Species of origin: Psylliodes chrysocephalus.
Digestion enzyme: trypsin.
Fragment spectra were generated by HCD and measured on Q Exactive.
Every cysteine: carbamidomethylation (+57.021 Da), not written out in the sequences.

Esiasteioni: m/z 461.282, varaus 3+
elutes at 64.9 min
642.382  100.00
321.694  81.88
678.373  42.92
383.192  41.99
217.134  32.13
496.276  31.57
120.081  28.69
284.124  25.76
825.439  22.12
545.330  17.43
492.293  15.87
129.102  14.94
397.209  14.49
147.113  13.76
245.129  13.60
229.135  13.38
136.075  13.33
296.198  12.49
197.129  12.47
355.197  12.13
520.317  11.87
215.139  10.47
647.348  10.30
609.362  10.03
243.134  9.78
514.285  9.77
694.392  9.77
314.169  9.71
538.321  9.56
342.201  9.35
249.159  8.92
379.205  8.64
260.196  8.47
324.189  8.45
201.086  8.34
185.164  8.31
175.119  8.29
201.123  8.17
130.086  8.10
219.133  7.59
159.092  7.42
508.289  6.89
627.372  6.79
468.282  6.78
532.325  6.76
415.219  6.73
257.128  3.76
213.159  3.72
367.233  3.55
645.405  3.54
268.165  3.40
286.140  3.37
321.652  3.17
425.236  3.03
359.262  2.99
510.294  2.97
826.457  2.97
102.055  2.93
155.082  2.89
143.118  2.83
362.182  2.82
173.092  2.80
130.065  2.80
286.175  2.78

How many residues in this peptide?
Residue count: 13.

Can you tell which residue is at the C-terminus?
It is lysine (K).

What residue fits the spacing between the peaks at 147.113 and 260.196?
The spacing of 113.083 matches leucine or isoleucine (L/I), whose residue mass is 113.084.

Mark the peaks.
102.055 is a(1), 129.102 is y(1)-H2O, 130.086 is y(1)-NH3, 147.113 is y(1), 215.139 is a(2), 243.134 is b(2), 260.196 is y(2), 268.165 is LPG internal, 284.124 is PGE internal, 286.140 is GEV internal, 286.175 is ITA internal, 321.694 is y(6)++, 324.189 is b(3)-H2O, 342.201 is b(3), 359.262 is y(3), 383.192 is PGEV internal, 397.209 is LPGE internal, 496.276 is PGEVI internal, 538.321 is b(5)-H2O, 545.330 is y(5), 609.362 is b(6)-H2O, 627.372 is b(6), 642.382 is y(6)

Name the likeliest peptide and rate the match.
ELVITALPGEVIK
Conf.: secure, 99%

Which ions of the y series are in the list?
y1, y2, y3, y5 and y6.